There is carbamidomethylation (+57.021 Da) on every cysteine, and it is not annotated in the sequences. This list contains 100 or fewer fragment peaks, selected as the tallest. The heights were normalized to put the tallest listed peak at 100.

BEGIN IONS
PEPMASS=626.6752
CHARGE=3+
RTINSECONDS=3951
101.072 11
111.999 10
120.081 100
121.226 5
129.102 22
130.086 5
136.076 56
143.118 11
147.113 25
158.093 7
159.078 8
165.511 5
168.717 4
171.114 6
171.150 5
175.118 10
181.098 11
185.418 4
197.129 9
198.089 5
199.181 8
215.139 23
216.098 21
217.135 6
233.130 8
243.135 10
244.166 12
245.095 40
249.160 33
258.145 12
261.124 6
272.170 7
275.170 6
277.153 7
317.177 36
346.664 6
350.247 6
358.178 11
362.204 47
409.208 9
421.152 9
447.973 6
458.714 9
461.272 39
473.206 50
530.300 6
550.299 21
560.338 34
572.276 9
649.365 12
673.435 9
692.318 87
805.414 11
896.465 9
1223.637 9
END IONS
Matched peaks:
147.113,y1
275.170,y2
362.204,y3
461.272,y4
560.338,y5
673.435,y6
159.078,b2
129.102,y1-H2O
130.086,y1-NH3
258.145,y2-NH3
244.166,a3
358.178,int. IPM[+15.9949]
473.206,int. PM[+15.9949]ID
572.276,int. PM[+15.9949]IDV
101.072,imm(Q)
120.081,imm(F)
Candidates: {"TGIPM[+15.9949]IDVFNTLVVSQK": "probable, 90%"}
Mods: oxidation on M5
Molecular formula: C84H140N20O26S
Precursor mass error: +3.7 ppm
Share of listed intensity explained: 42%
Bonds covered: 7 of 16
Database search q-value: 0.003
Residues whose order the peaks leave open: T1-G2, I3-T11

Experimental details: Sample details: organism: Treponema pedis; material: cell pellet. For digestion, trypsin was used. MS/MS acquired on Q Exactive.